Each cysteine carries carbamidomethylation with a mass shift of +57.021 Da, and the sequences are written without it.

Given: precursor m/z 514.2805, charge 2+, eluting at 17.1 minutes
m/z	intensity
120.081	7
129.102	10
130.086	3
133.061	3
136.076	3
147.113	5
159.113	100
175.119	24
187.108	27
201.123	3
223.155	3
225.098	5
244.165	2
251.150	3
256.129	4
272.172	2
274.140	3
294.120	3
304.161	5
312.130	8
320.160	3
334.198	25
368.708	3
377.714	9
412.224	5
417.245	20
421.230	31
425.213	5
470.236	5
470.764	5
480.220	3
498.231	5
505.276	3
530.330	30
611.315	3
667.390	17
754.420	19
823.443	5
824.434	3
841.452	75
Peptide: SVSSHILER (99%)
Mods: none; Elemental formula: C43H74N14O15; Precursor mass error: +0.6 ppm; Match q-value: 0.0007; Protein: NACHT, LRR and PYD domains-containing protein 13 (NLRP13, Q86W25); Protein positions: 690-698; Order not shown by the fragments: none
Peak annotations:
ion	m/z
a2	159.113
y7	841.452
y7(2+)	421.230
y4	530.330
b2	187.108
y5(2+)	334.198
y1	175.119
y3	417.245
y6	754.420
y5	667.390
y6(2+)	377.714
internal-SSH	312.130
y8(2+)	470.764
y2	304.161
internal-SH	225.098
y7-H2O(2+)	412.224
b5	498.231
a5	470.236
y7-H2O	823.443
internal-SSHI	425.213
b3-H2O	256.129
internal-HI	251.150
b3	274.140
precursor-H2O(2+)	505.276
internal-HI-CO	223.155
internal-SSH-H2O	294.120
b5-H2O	480.220
b6	611.315
y6-H2O(2+)	368.708

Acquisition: Sample origin: Homo sapiens. Conditions of this sample: material: oocyte (single cell); time: metaphase II; treatment: in vivo maturation. The digesting enzyme was trypsin. Tandem mass spectra were obtained on Q Exactive HF by means of HCD fragmentation.